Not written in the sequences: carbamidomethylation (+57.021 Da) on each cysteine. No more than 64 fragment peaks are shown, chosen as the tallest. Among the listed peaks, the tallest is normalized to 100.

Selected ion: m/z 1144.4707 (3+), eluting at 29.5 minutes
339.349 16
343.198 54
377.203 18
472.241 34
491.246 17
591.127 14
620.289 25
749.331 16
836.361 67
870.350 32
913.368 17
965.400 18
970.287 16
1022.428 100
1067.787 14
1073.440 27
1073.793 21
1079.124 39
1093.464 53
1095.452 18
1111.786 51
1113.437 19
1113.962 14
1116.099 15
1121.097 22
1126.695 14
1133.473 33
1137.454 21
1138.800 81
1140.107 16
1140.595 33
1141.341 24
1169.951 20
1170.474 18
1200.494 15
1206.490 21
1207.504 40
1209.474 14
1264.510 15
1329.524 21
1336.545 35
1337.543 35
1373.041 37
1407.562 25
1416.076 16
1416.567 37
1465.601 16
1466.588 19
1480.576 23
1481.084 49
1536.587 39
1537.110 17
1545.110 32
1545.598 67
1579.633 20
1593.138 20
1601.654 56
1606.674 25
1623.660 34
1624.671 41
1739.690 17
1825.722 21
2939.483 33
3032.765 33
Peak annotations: y3+ +TEK 377.203, y4+ +N 491.246, y5+ +E 620.289, y6+ +E 749.331, y7+ +S 836.361, y8+ +E 965.400, y9+ +G 1022.428, y10+ +A 1093.464, y11+ +N 1207.504, y12+ +E 1336.545, y13+ +E 1465.601, y15+ +GT 1623.660, y17+ +SN[+0.9840] 1825.722, y17++ 913.368, y23++ 1264.510, y26++ +SSE 1416.076, y27++ +E 1480.576, y28++ +E 1545.110, y29++ +L 1601.654, b3+ +TQL 343.198, b4+ +E 472.241, b14+ 1606.674, b21++ 1169.951, y26-NH3++ 1407.562, y28-NH3++ 1536.587, y29-NH3++ 1593.138, precursor-NH3+++ 1138.800, y12+ 13C 1337.543, y26++ 13C 1416.567, y27++ 13C 1481.084, y15+ 13C 1624.671
Top hit: TQLEESSEENKSEDSN[+0.9840]GTEENAGESEENTEK
Confidence in the match: fairly high
Close rivals: none
PTMs: deamidation on N16 | Molecular formula: C132H207N37O70 | Neutral mass: 3430.390 Da | Stretches of unproven order: T1-Q2, S6-E8, E9-D14, S15-N16, G17-T18, T29-K31

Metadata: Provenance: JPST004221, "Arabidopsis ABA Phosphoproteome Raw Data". The sample was obtained from Arabidopsis thaliana. Sample details: strain: Col-0; genotype: wild type; material: root; treatment: abscisic acid (ABA); dose: 50 µM; time: 0 min; extract: phosphopeptide enrichment (HAMMOC). Cleaved with trypsin. Mass spectrometer: Q Exactive. Fragmentation method: HCD.